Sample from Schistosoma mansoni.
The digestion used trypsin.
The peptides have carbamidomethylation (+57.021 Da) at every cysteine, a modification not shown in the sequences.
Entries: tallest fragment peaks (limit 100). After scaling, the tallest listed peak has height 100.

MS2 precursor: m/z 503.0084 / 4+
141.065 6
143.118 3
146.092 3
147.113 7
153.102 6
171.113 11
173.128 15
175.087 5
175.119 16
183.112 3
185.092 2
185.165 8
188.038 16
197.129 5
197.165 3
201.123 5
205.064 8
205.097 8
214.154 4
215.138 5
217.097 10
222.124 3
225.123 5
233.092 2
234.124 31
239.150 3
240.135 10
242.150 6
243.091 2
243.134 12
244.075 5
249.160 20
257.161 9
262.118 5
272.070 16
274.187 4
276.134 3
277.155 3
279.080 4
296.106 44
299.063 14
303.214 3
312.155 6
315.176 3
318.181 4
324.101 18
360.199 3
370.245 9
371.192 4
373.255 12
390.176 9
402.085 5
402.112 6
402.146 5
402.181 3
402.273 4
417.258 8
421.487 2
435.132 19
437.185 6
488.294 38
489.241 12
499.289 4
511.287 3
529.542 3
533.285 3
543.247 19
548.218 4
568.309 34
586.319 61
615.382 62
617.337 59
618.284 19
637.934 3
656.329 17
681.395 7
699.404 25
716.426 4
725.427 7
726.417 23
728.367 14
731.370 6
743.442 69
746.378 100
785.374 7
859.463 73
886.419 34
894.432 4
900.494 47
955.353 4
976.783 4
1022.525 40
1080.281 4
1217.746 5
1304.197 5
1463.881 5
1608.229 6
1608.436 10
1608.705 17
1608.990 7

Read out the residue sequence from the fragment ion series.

Charge 4+ and m/z 503.0084 put the neutral mass of the precursor at 2008.004 Da.

y-ion ladder, read starting at the C-terminus, from H2O plus a proton (19.018):
y1 147.113: +128.095 = K
y2 303.214: +156.101 = R
y3 417.258: +114.044 = N
y4 488.294: +71.036 = A
y5 617.337: +129.043 = E
y6 746.378: +129.041 = E
y7 859.463: +113.085 = L/I
y8 1022.525: +163.062 = Y
The gap from the last y ion to the whole peptide (MH+) is 986.49, which corresponds to a gap, not read here

b fragments, read from the N-terminus, starting with one proton (1.007):
b2 257.161: +256.154 = perhaps K + Q (order unknown)
b3 370.245: +113.084 = L/I
b4 499.289: +129.044 = E
b5 586.319: +87.030 = S
b6 699.404: +113.085 = L/I

Joining the ladders at b 699.404 and y 1022.525: 288.09 = perhaps C(+57.02) + Q (order unknown)

That gives <256.154>LESL<288.09>YLEEANRK; these steps do not settle the rest. Any L could be I.

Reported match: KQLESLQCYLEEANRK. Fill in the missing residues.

KQ weighs 256.154, for the gap of 256.154.
QC(cam) weighs 288.089, for the gap of 288.09.
The peptide's calculated mass is 2008.005 Da.

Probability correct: 0.99
Fragment assignments:
147.113 → y1
239.150 → b2-H2O
240.135 → b2-NH3
257.161 → b2
303.214 → y2
370.245 → b3
371.192 → int QLE
402.181 → int LQC
417.258 → y3
437.185 → int CYL
488.294 → y4
499.289 → b4
568.309 → b5-H2O
586.319 → b5
617.337 → y5
681.395 → b6-H2O
699.404 → b6
728.367 → y6-H2O
746.378 → y6
859.463 → y7
1022.525 → y8